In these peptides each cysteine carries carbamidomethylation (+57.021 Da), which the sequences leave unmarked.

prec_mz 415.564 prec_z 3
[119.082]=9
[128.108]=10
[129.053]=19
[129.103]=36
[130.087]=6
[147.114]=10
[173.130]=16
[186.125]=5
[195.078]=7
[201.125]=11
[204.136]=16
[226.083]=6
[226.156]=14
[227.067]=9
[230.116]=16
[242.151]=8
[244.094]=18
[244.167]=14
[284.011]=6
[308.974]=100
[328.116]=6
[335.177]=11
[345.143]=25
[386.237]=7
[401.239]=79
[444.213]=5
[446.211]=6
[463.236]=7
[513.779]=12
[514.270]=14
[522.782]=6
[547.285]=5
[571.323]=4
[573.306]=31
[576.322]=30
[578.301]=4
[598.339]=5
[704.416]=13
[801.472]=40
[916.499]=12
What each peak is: 147.114 y1, 204.136 y2, 335.177 y3, 463.236 y4, 576.322 y5, 704.416 y6, 801.472 y7, 401.239 y7++, 916.499 y8, 522.782 y9++, 573.306 y10++, 201.125 b2, 444.213 b4, 129.103 y1-H2O, 130.087 y1-NH3, 186.125 y2-H2O, 446.211 y4-NH3, 513.779 y9-H2O++, 514.270 y9-NH3++, 173.130 a2, 226.156 PK internal, 230.116 TQ internal, 242.151 LQ internal, 244.094 QD internal, 345.143 TQD internal, 598.339 PKLQM internal
Proposed sequence: VTQDPKLQMGK
Estimated probability: 99%
Elemental formula: C53H93N15O17S | Theoretical neutral mass: 1243.6595 Da | Intensity explained: 68% | Cleavages seen: 10 of 10 | Protein match: T-cell surface glycoprotein CD4 (CD4, P01730) | Taxon: Homo sapiens | Residues whose order the peaks leave open: none

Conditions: Species of origin: Homo sapiens. The peptides result from digestion with trypsin. Fragmentation type: HCD.